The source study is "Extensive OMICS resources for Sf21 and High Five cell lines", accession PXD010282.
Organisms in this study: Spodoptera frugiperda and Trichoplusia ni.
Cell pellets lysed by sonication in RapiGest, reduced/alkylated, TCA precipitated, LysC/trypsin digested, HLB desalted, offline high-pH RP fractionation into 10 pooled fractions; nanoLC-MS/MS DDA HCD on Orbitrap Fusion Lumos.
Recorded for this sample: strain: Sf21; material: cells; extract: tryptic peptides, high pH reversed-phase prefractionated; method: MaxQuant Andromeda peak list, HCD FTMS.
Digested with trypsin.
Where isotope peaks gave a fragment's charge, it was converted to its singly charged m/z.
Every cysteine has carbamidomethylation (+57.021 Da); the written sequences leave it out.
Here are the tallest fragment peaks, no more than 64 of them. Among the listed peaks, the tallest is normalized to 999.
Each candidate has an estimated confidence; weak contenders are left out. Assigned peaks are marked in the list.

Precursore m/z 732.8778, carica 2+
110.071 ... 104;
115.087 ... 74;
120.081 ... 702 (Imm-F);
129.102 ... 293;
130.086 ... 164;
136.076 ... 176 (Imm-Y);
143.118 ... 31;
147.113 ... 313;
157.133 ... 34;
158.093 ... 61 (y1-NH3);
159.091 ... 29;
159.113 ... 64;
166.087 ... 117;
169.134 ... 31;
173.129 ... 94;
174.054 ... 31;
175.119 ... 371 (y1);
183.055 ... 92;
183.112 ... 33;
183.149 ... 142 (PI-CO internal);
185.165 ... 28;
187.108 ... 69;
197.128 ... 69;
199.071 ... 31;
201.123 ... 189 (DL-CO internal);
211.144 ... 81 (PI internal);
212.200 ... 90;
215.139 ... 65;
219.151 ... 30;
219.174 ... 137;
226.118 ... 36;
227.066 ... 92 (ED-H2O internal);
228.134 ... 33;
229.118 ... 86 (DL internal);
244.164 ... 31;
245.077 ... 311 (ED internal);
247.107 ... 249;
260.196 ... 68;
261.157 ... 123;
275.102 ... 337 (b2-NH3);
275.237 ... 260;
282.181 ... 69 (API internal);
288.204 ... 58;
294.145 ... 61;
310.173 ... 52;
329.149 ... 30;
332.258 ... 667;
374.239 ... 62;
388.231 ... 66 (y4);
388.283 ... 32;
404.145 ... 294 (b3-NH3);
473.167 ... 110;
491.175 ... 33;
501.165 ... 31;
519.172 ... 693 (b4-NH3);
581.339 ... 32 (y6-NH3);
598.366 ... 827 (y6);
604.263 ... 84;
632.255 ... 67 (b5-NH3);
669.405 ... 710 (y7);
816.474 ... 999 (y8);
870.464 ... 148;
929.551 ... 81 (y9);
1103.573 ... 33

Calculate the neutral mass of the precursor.
First m/z − 1.00728, then × 2: 1463.741 Da.

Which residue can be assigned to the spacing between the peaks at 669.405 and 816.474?
That is a gap of 147.069, so it matches phenylalanine (F) (residue mass 147.068).

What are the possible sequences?
QYEDLFAPIAAAR
How sure: 99%